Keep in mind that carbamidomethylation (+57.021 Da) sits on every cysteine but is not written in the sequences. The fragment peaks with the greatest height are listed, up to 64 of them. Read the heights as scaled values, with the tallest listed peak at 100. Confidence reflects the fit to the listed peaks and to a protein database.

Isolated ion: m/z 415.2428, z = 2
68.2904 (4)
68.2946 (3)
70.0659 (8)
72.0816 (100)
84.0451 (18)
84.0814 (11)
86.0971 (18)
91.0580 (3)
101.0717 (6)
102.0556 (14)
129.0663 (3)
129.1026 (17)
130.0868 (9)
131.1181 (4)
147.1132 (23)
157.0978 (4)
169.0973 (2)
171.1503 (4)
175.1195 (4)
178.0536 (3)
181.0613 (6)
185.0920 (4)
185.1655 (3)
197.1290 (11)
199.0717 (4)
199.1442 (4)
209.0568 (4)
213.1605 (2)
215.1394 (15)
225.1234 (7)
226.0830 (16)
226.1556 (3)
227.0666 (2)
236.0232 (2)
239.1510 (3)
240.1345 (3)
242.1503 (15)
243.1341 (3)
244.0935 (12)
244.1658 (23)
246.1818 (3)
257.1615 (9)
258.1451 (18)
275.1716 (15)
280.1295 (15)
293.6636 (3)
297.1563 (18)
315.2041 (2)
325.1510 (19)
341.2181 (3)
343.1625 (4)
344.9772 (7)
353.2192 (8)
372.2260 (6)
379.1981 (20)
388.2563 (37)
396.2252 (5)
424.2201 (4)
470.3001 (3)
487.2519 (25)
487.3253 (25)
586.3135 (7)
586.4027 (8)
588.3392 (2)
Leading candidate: ENVVLQK (99%)
Chemical formula: C36H64N10O12
Monoisotopic mass: 828.4705 Da
Mass error: +0.6 ppm
Cleavages seen: 5 of 6
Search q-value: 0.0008
Species: Staphylococcus aureus
Observed mass: 828.471 Da
Labelled peaks:
147.11  y(1)
275.17  y(2)
388.26  y(3)
487.33  y(4)
244.17  y(4)(2+)
244.09  b(2)
343.16  b(3)
129.10  y(1)-H2O
130.09  y(1)-NH3
257.16  y(2)-H2O
258.15  y(2)-NH3
470.30  y(4)-NH3
226.08  b(2)-H2O
227.07  b(2)-NH3
325.15  b(3)-H2O
424.22  b(4)-H2O
102.06  a(1)
171.15  internal VV-CO
185.17  internal VL-CO
199.14  internal VV
213.16  internal VL
242.15  internal LQ
341.22  internal VLQ
72.08  immonium V
84.05  immonium E-H2O
84.08  immonium K-NH3
86.10  immonium L/I
101.07  immonium Q

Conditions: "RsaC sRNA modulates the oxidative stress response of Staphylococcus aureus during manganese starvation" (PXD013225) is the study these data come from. The sample originates from Staphylococcus aureus. Digestion enzyme: trypsin.